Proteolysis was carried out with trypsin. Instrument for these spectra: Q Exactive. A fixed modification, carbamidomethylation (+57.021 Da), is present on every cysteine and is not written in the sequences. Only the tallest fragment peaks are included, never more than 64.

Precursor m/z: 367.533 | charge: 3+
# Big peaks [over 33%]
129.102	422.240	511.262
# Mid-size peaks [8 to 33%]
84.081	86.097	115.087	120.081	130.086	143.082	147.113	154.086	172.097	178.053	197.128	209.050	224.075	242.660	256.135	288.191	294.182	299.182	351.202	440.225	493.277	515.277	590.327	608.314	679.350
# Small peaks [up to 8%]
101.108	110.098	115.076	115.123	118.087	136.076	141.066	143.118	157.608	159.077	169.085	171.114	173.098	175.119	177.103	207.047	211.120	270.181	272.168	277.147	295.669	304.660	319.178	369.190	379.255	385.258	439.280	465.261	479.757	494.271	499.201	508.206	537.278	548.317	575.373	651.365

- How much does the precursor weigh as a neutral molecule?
  1099.577 Da. Working: subtract the proton mass 1.00728 from the m/z, then multiply by 3.

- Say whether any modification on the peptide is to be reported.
  No.

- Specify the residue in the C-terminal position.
  Lysine, K.

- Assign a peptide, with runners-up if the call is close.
    AARPDPAAGFK | 99%

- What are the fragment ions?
  84.081: Imm-K-NH3; 101.108: Imm-K; 115.087: a2; 120.081: Imm-F; 129.102: y1-H2O; 130.086: y1-NH3; 143.082: b2; 147.113: y1; 256.135: b5^2; 294.182: y2; 295.669: y6^2; 299.182: b3; 304.660: b6^2; 351.202: y3; 369.190: internal RPD; 422.240: y4; 440.225: internal ARPD; 479.757: y9^2; 493.277: y5; 511.262: b5; 515.277: y10^2; 590.327: y6; 608.314: b6; 679.350: b7